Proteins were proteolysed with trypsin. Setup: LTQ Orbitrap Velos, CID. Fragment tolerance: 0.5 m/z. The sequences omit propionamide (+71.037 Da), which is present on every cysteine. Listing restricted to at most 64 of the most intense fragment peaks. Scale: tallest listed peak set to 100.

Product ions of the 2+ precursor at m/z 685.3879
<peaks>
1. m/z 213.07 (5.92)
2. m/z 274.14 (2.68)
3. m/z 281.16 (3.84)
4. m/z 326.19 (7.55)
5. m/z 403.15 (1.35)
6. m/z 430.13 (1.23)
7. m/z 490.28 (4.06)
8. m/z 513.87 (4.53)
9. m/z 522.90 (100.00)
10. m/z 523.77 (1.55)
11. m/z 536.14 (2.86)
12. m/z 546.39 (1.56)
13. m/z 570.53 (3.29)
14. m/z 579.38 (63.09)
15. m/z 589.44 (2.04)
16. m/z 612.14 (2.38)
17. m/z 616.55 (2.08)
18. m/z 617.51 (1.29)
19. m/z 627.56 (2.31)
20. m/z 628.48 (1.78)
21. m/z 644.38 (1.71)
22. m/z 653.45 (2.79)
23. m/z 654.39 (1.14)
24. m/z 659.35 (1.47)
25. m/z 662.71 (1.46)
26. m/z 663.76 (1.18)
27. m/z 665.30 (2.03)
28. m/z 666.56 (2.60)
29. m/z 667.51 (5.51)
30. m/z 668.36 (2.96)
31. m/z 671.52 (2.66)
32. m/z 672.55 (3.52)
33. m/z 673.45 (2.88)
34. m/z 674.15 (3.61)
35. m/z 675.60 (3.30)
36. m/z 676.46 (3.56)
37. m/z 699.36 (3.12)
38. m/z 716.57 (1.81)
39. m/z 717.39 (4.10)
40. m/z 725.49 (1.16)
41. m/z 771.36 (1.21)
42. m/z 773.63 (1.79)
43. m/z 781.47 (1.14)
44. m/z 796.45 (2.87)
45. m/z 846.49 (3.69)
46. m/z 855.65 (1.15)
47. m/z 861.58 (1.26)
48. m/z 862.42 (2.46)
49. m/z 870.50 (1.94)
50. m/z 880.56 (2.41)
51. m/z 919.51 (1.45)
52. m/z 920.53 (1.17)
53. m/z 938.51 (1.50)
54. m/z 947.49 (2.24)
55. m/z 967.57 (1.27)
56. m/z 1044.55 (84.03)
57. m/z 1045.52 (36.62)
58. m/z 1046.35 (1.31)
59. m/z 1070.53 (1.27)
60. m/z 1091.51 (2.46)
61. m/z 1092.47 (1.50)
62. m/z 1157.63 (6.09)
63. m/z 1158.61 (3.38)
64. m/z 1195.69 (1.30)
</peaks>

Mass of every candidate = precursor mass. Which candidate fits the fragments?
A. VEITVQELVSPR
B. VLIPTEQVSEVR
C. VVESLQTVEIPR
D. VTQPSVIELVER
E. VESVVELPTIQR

VLIPTEQVSEVR, candidate B.

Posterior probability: 0.99
Marked peaks:
* 213.07 = b2
* 274.14 = y2
* 326.19 = b3
* 490.28 = y4
* 522.90 = y9(2+)
* 579.38 = y10(2+)
* 589.44 = y5
* 653.45 = b6
* 654.39 = b6+i
* 676.46 = precursor-H2O(2+)
* 699.36 = y6-H2O
* 717.39 = y6
* 781.47 = b7
* 846.49 = y7
* 862.42 = b8-H2O
* 880.56 = b8
* 947.49 = y8
* 967.57 = b9
* 1044.55 = y9
* 1045.52 = y9+i
* 1157.63 = y10
* 1158.61 = y10+i
* 1195.69 = b11